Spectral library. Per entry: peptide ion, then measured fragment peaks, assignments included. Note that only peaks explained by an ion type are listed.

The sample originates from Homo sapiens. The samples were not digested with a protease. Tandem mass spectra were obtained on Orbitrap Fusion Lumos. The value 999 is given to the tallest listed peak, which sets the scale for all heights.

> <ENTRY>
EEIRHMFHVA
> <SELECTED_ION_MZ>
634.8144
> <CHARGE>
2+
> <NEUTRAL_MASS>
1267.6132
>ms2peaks
102.055, 31 "a1+"
110.072, 197 "immonium H"
120.081, 25 "immonium F"
189.124, 31 "y2+"
326.183, 61 "y3+"
505.772, 33 "y8++"
528.280, 18 "b4+"
796.379, 46 "b6+"
915.453, 68 "a7+"
943.448, 480 "b7+"
1052.512, 622 "a8+"
1062.496, 59 "b8-H2O+"
1080.505, 798 "b8+"
1151.581, 181 "a9+"
1179.577, 275 "b9+"
1268.624, 999 "prec+"
How sure: high

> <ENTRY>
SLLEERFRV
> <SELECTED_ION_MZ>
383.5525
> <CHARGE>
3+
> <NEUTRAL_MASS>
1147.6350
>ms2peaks
173.129, 400 "a2+"
201.124, 34 "b2+"
215.140, 31 "int LE-CO"
243.135, 19 "int LE"
421.257, 19 "y3+"
560.332, 13 "y4-NH3+"
577.358, 34 "y4+"
689.375, 68 "y5-NH3+"
706.403, 169 "y5+"
817.434, 11 "y6-H2O+"
818.418, 100 "y6-NH3+"
835.443, 118 "y6+"
931.501, 33 "y7-NH3+"
948.528, 999 "y7+"
1061.613, 160 "y8+"
How sure: high

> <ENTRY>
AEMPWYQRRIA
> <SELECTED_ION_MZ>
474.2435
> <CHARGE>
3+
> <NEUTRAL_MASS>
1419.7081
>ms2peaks
102.055, 23 "immonium E"
104.053, 25 "immonium M"
136.076, 48 "immonium Y"
173.093, 127 "a2+"
201.088, 127 "b2+"
496.776, 21 "y7++"
789.439, 23 "y6-NH3+"
806.466, 10 "y6+"
975.519, 38 "y7-NH3+"
1072.570, 78 "y8-NH3+"
1089.598, 999 "y8+"
1203.613, 46 "y9-NH3+"
1220.639, 757 "y9+"
1331.673, 32 "b10+"
1349.682, 211 "y10+"
How sure: high